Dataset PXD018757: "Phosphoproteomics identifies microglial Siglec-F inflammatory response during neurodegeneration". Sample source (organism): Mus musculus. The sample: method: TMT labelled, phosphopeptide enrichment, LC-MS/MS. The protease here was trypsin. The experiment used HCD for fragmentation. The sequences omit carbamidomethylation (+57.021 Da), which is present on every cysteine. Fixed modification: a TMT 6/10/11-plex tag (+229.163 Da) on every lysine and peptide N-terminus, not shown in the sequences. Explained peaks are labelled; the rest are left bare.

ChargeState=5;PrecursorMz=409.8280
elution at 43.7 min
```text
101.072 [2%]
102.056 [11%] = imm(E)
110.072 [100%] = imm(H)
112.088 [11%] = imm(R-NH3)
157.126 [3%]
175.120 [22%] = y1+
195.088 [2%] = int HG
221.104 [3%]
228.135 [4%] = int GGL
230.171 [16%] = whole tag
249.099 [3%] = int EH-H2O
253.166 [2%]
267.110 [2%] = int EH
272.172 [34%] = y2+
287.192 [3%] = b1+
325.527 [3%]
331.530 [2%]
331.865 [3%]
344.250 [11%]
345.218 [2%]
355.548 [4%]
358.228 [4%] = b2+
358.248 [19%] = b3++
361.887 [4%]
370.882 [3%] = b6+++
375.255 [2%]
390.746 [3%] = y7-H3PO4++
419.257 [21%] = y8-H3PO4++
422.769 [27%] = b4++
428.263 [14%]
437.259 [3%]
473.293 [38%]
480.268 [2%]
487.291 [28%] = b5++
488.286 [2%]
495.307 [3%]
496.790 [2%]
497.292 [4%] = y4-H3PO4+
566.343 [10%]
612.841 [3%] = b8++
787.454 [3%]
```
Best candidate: GAKEEHGGLIRS[+79.9663]PR, probability 0.99
Mods: phosphorylation on S12 | Precursor error: +2.5 ppm | Matched intensity: 72% | Backbone bonds with an ion: 9 of 13 | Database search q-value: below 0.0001 | From protein: Splicing factor U2AF 65 kDa subunit (U2af2, P26369) | Order taken from the database: L9-S12